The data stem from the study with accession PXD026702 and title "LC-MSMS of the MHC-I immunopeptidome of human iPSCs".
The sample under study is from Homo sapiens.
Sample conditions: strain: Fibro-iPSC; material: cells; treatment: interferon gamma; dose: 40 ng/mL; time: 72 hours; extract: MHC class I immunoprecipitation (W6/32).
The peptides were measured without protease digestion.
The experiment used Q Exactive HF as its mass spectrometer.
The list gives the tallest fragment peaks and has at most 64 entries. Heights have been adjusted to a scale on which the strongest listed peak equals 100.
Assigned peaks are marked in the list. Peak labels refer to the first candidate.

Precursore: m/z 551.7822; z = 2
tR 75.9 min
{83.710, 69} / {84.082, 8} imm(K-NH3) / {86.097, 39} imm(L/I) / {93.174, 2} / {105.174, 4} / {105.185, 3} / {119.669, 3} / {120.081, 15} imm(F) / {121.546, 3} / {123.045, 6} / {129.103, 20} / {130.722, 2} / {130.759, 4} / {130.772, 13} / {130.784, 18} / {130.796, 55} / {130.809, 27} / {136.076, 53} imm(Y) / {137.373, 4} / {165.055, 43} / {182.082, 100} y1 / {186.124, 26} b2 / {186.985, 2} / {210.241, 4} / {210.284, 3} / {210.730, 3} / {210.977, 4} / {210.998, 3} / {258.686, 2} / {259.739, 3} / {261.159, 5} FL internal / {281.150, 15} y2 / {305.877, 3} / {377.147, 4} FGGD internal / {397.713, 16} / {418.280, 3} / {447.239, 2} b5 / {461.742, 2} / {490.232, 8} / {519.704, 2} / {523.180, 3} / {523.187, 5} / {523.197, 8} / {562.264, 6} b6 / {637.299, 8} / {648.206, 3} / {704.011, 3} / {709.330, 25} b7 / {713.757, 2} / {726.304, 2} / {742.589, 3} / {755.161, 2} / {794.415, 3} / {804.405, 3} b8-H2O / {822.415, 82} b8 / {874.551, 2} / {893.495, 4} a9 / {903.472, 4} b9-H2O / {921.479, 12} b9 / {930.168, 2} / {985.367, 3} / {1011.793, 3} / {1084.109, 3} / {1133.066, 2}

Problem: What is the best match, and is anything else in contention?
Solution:
#1 GKFGGDFLVY	near certain, 99%

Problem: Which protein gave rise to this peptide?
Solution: tRNA-splicing endonuclease subunit Sen34 (TSEN34, Q9BSV6), residues 238 to 247.